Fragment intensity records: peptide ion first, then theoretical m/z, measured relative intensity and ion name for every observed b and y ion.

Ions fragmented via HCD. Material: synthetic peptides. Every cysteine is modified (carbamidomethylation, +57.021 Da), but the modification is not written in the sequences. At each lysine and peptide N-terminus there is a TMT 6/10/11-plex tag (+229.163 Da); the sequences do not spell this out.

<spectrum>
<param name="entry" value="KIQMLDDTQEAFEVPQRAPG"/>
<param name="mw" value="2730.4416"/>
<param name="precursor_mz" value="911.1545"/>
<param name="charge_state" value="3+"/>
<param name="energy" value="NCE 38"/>
<peak_mz>651.878 625.342 594.365 414.789 724.410 480.309 702.402 866.471 587.428 766.431 830.953 1071.558 1000.521 294.218 536.851 853.453 350.760 1200.601 700.512 173.092 828.571 400.230 1004.527 1429.707 1328.659</peak_mz>
<RelativeIntensity>1000 760 660 490 400 360 350 340 320 320 310 310 290 210 190 190 170 170 150 120 120 90 90 80 70</RelativeIntensity>
<annotation>"b_7++" "y_6" "b_6++" "b_3++" "y_7" "b_4++" "b_8++" "b_11++" "b_1" "b_9++" "b_10++" "y_10" "y_9" "b_1++" "b_5++" "y_8" "b_2++" "y_11" "b_2" "y_2" "b_3" "y_4" "b_13++" "y_13" "y_12"</annotation>
</spectrum>

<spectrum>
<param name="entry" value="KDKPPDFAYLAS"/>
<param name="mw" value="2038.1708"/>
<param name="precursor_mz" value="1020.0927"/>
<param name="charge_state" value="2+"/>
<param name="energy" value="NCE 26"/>
<peak_mz>684.926 932.053 967.571 875.511 702.455 793.979 758.461 980.472 1337.730 1059.713 587.428 1368.845 1452.757 671.340</peak_mz>
<RelativeIntensity>1000 770 730 600 340 320 120 100 100 90 40 20 20 10</RelativeIntensity>
<annotation>"b_6++" "b_10++" "b_11++" "b_9++" "b_2" "b_8++" "b_7++" "y_9" "y_10" "b_3" "b_1" "b_6" "y_11" "y_6"</annotation>
</spectrum>

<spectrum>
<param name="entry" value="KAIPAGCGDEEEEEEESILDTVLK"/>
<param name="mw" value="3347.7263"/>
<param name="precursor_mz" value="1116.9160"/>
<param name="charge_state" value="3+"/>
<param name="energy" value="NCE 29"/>
<peak_mz>917.587 804.503 771.549 489.360 376.276 1160.039 689.476 858.437 922.959 987.480 1052.001 664.873 793.916 588.428 1030.671 1246.746 386.278 729.395 1216.581 1330.636 658.465 1375.788 1273.123 1504.831 587.428 939.639 1328.740 1381.660 1633.873 1289.599 470.323 329.736 578.849 1381.160 996.661 1156.691 1430.694 1457.782 1586.825 1762.916 1487.236 1715.867 498.834 607.360 1844.910 434.805 1213.713 1891.958 294.218</peak_mz>
<RelativeIntensity>1000 750 730 640 540 540 510 470 470 460 450 410 360 260 260 260 240 240 220 210 200 190 170 130 120 120 100 100 100 90 70 60 60 60 50 50 50 50 50 50 40 40 30 30 30 20 20 20 10</RelativeIntensity>
<annotation>"y_6" "y_5" "b_3" "y_2" "y_1" "b_17++" "y_4" "b_12++" "b_13++" "b_14++" "b_15++" "b_9++" "b_11++" "y_3" "y_7" "y_9" "b_3++" "b_10++" "b_18++" "b_20++" "b_2" "y_10" "b_19++" "y_11" "b_1" "b_5" "b_9" "y_23++" "y_12" "y_21++" "b_5++" "b_2++" "b_7++" "b_21++" "b_6" "b_7" "b_22++" "b_10" "b_11" "y_13" "b_23++" "b_12" "b_6++" "b_8++" "b_13" "b_4++" "b_8" "y_14" "b_1++"</annotation>
</spectrum>